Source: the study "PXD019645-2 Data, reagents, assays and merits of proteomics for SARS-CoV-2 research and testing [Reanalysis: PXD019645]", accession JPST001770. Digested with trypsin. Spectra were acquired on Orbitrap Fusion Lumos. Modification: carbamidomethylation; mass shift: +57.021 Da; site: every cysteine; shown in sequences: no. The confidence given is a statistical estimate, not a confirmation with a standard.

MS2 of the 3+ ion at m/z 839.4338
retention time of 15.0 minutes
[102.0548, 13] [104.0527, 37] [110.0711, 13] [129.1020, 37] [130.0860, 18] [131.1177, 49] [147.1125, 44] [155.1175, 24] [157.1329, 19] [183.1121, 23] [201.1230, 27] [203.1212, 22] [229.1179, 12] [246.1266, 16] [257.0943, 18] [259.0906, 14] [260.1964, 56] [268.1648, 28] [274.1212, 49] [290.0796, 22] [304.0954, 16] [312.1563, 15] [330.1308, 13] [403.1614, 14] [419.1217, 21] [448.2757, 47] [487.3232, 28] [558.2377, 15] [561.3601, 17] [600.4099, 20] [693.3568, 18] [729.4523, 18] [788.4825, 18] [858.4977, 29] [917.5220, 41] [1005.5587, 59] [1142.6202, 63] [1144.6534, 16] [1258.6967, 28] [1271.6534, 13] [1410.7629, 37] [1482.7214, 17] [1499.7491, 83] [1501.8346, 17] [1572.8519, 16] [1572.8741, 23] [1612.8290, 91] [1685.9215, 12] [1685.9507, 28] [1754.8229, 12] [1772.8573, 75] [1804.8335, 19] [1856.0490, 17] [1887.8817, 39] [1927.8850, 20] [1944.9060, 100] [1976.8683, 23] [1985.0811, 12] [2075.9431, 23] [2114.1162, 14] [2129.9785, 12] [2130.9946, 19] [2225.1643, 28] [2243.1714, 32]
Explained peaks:
* 147.1125 = y1 +K
* 260.1964 = y2 +L
* 448.2757 = y4 +ST
* 561.3601 = y5 +I
* 788.4825 = y7 +NL
* 917.5220 = y8 +E
* 1144.6534 = y10 +NI
* 1258.6967 = y11 +N
* 1501.8346 = y13 +DK
* 1572.8519 = y14 +A
* 1685.9507 = y15 +I
* 1856.0490 = y17 +AV
* 1985.0811 = y18 +E
* 2114.1162 = y19 +E
* 2243.1714 = y20 +E
* 274.1212 = b2 +LC
* 403.1614 = b3 +E
* 129.1020 = y1-H2O
* 130.0860 = y1-NH3
* 2225.1643 = y20-H2O
* 246.1266 = a2
* 330.1308 = int. EEA
* 419.1217 = int. CEE
* 102.0548 = imm E
Assignment: LCEEEAVIADKNNIENLISTLK
Assignment confidence: almost certain, 99%
Other contenders: none close
Modified residues: only the fixed ones
Molecular formula: C107H182N28O39S
Calculated mass: 2515.2840 Da
Mass error: -1.7 ppm
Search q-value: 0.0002
Observed mass: 2515.280 Da